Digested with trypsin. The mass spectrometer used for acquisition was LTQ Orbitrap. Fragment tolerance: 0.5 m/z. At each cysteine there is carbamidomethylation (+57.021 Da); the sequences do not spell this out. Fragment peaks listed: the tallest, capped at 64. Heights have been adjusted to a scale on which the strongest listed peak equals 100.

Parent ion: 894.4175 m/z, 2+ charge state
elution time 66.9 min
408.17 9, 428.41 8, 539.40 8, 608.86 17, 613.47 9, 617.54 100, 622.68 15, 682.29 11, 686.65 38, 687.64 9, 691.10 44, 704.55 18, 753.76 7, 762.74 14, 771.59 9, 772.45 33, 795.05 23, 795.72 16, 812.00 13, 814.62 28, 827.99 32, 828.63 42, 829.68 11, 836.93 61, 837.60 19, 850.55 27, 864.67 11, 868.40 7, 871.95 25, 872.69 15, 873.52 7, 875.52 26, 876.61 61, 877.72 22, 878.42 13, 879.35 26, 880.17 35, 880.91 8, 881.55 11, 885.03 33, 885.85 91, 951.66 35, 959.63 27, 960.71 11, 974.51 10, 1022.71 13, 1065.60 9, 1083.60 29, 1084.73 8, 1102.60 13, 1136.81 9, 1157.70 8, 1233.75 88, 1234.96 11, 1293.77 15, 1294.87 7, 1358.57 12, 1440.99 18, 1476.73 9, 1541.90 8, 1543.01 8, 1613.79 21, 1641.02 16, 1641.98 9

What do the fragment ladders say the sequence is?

Precursor neutral mass is 1786.820 Da (m/z 894.4175, charge state 2+).

y series, C-terminal end first, starting from the mass of water plus a proton (19.018):
y 539.40: +520.38 = residues not identified by this step
y 686.65: +147.25 = F
y 814.62: +127.97 = K/Q
y 951.66: +137.04 = H
y 1022.71: +71.05 = A
y 1136.81: +114.10 = N
y 1233.75: +96.94 = P
Final y -> MH+: 554.08 = residues not identified by this step

b series, read from the N-terminus, starting from a proton (1.007):
b 408.17: +407.16 = residues not identified by this step
b 837.60: +429.43 = residues not identified by this step
b 974.51: +136.91 = H
b 1102.60: +128.09 = K/Q
b 1476.73: +374.13 = residues not identified by this step
b 1613.79: +137.06 = H
Last b ion to whole peptide (MH+, less water): 156.03 = R

The complement of y 1233.75 lies 146.91 from b 408.17: F
The complement of y 539.40 lies 227.29 from b 1476.73: maybe A + R, or K/Q + V, or L/I + N; order not shown

So far the sequence reads [407.16 Da]FPNAH(K/Q)F[227.29 Da]HR, with masses in place of the unread parts.

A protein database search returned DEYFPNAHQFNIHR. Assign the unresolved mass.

407.16 Da is DEY, whose residues add up to 407.133.
227.29 Da is NI, whose residues add up to 227.127.
Calculated mass 1786.818 Da; observed 1786.820 Da.

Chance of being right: 0.99
Peaks accounted for:
- 617.54: y10++
- 885.85: precursor-H2O++
- 1233.75: y10
- 836.93: y13++
- 691.10: y11++
- 686.65: y5
- 951.66: y7
- 772.45: y12++
- 814.62: y6
- 1613.79: b13
- 837.60: b7
- 1022.71: y8
- 1102.60: b9
- 974.51: b8
- 687.64: y5 isotope
- 408.17: b3
- 1136.81: y9
- 1476.73: b12
- 539.40: y4